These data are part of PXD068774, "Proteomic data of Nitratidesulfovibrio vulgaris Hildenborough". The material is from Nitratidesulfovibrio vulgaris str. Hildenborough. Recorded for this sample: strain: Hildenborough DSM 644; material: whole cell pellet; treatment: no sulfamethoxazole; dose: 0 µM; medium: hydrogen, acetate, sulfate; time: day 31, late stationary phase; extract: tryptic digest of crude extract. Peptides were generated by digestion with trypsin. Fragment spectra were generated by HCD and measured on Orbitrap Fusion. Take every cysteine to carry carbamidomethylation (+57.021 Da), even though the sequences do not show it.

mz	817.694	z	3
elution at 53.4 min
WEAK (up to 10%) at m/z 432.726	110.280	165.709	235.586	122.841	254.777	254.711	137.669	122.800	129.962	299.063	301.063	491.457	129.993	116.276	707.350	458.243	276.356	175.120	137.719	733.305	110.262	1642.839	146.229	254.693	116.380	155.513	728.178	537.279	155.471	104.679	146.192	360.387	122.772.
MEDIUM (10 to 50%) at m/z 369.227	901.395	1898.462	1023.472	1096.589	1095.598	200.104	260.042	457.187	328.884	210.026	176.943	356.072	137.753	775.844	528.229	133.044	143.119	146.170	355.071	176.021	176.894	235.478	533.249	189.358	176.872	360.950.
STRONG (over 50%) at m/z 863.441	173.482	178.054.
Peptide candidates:
- LCLACDPAPCAQACPTGAYAQR (prob. 90%)
Chemical formula: C100H159N31O33S4; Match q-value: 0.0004
Peak annotations: 133.044 Imm-C(cam) | 175.120 y1 | 457.187 PCAQ internal | 458.243 b4 | 528.229 PCAQA internal | 537.279 y4 | 733.305 b6 | 775.844 y14++ | 863.441 y8 | 901.395 b8 | 1023.472 y9